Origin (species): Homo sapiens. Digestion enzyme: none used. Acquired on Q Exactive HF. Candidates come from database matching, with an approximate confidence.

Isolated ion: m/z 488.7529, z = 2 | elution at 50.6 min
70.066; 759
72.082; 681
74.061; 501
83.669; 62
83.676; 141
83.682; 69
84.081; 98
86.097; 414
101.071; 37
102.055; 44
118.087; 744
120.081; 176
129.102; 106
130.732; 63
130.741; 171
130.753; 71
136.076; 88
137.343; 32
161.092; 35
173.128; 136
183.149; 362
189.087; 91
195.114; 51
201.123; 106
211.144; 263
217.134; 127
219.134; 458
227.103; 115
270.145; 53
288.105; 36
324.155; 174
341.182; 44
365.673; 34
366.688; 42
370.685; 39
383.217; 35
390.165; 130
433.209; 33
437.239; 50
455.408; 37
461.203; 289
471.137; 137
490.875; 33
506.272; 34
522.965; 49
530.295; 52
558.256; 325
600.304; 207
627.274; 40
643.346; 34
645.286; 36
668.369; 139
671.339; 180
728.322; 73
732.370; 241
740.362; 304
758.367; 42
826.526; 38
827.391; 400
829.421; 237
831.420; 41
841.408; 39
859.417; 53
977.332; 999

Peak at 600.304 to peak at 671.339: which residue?
The spacing comes out at 71.035. That corresponds to alanine (A), residue mass 71.037.

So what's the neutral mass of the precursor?
It comes to 975.491 Da, via (m/z − 1.00728) × 2.

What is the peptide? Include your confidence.
LPPEYASTV
Conf.: secure, 99%

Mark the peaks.
m/z 118.087: y1 +V
m/z 219.134: y2 +T
m/z 211.144: b2 +LP
m/z 437.239: b4 +PE
m/z 600.304: b5 +Y
m/z 671.339: b6 +A
m/z 758.367: b7 +S
m/z 859.417: b8 +T
m/z 201.123: y2-H2O
m/z 740.362: b7-H2O
m/z 841.408: b8-H2O
m/z 183.149: a2
m/z 643.346: a6
m/z 831.420: a8
m/z 161.092: internal ST-CO
m/z 189.087: internal ST
m/z 195.114: internal PP
m/z 227.103: internal PE
m/z 324.155: internal PPE
m/z 390.165: internal PEY
m/z 461.203: internal PEYA
m/z 558.256: internal PPEYA
m/z 645.286: internal PPEYAS
m/z 70.066: P immonium
m/z 72.082: V immonium
m/z 74.061: T immonium
m/z 86.097: L/I immonium
m/z 102.055: E immonium
m/z 136.076: Y immonium

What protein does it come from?
Transcription initiation factor TFIID subunit 7 (TAF7, Q15545), residues 20 to 28.